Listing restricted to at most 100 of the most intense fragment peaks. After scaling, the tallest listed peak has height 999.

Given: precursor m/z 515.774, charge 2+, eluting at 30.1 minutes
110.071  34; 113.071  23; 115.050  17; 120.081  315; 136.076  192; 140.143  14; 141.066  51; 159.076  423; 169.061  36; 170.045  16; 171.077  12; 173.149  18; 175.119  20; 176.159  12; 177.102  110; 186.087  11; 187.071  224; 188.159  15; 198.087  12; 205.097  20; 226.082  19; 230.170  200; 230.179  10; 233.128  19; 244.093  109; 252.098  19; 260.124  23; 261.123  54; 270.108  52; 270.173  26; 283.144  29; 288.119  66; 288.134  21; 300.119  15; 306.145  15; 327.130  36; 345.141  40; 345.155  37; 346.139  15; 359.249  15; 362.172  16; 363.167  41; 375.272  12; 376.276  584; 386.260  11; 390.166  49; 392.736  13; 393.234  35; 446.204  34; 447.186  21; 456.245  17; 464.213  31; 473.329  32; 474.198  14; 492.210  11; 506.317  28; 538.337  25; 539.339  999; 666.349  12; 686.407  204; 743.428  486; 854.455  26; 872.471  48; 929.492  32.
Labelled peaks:
376.276  y1 +K(tmt)
539.339  y2 +Y
686.407  y3 +F
743.428  y4 +G
872.471  y5 +E
929.492  y6 +G
159.076  b2 +TG
288.119  b3 +E
345.141  b4 +G
492.210  b5 +F
359.249  y1-NH3
854.455  y5-H2O
456.245  y6-H2O^2+
141.066  b2-H2O
270.108  b3-H2O
327.130  b4-H2O
474.198  b5-H2O
260.124  a3
464.213  a5
169.061  internal GE-H2O
177.102  internal GF-CO
187.071  internal GE
205.097  internal GF
226.082  internal GEG-H2O
244.093  internal GEG
120.081  Imm-F
136.076  Imm-Y
230.170  whole tag
Candidate: TGEGFYK(tmt) [99%]
Mods: a TMT 6/10/11-plex tag on K7 | Molecular formula: C45[13C]4H72N9[15N]O14 | Matched intensity: 85% | Cleavages seen: 6 of 6

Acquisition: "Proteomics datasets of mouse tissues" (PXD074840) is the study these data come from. Species sampled: Mus musculus. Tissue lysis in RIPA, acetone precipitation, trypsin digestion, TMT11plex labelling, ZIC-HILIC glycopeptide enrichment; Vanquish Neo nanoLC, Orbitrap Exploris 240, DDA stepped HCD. Conditions of this sample: strain: C57BL/6N; sex: male and female mixed in TMT set. The proteins had been digested by trypsin. Instrument used: Orbitrap Exploris 240. Fragmentation used: HCD.